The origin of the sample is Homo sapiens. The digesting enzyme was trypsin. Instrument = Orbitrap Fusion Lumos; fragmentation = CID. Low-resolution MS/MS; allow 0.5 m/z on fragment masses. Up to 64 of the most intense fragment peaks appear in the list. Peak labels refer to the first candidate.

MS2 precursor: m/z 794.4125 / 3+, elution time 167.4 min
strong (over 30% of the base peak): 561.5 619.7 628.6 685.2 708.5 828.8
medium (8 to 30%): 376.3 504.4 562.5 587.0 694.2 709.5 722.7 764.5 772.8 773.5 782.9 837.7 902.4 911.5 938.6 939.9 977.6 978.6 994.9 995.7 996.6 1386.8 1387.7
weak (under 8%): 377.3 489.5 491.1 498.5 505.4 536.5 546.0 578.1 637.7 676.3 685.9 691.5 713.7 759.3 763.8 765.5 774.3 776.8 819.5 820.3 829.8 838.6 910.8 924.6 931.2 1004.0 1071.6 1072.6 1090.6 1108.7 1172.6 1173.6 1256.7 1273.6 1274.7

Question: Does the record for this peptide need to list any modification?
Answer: Yes. On the peptide: a TMT 6/10/11-plex tag on the N-terminus, carbamidomethylation on C6 and a TMT 6/10/11-plex tag on K17.

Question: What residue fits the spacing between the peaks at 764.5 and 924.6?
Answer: The separation is 160.1, consistent with cysteine (C) with carbamidomethylation at residue mass 160.0.

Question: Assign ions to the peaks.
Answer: 376.3: y1 +K(tmt); 504.4: y2 +Q; 561.5: y3 +G; 708.5: y4 +F; 938.6: y6 +TE; 995.7: y7 +G; 498.5: y7++; 1108.7: y8 +L; 764.5: b5; 924.6: b6 +C(cam); 1071.6: b7 +F; 1172.6: b8 +T; 587.0: b8++; 1273.6: b9 +T; 1386.8: b10 +L; 694.2: b10++; 722.7: b11++ +G; 772.8: b12++ +T; 837.7: b13++ +E; 939.9: b15++ +FG; 691.5: y4-NH3; 819.5: y5-H2O; 977.6: y7-H2O; 1090.6: y8-H2O; 546.0: y8-H2O++; 1256.7: b9-NH3; 628.6: b9-H2O++; 685.2: b10-H2O++; 828.8: b13-H2O++; 377.3: y1 13C; 505.4: y2 13C; 562.5: y3 13C; 709.5: y4 13C; 765.5: b5 13C; 996.6: y7 13C; 1072.6: b7 13C

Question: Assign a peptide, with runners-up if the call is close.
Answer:
1. (tmt)-YASNVC(cam)FTTLGTEFGQK(tmt): near certain, 99%